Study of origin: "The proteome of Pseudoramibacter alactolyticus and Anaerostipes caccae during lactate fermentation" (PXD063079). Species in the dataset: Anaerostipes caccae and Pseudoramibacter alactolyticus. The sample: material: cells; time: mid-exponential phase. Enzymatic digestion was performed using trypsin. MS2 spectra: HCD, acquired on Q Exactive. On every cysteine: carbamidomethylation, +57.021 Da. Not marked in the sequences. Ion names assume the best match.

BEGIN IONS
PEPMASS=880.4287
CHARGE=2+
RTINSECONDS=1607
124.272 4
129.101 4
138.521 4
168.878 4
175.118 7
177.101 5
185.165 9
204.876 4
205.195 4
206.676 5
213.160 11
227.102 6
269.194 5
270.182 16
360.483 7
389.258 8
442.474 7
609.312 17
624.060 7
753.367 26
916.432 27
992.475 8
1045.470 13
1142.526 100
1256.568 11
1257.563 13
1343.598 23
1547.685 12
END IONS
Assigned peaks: y1 +R (175.118), y5 (609.312), y7 +GS (753.367), y8 +Y (916.432), y9 +E (1045.470), y10 +P (1142.526), y11 +N (1256.568), y12 +S (1343.598), y14 +GF (1547.685), b2 +VL (213.160), b3 +G (270.182), a2 (185.165), int PE (227.102), y11 isotope (1257.563)
Candidate sequences:
- VLGFSNPEYGSPAHER, probability 0.99
PTMs: none
Molecular formula: C78H114N22O25
Precursor mass error: +5.8 ppm
Matched intensity: 79%
Bond coverage: 10 of 15
From protein: HAD hydrolase, family IA, variant 3 (ANACAC_00560, B0MAI5)
Location: 182-197
Stretches of unproven order: V1-L2, G10-S11, P12-E15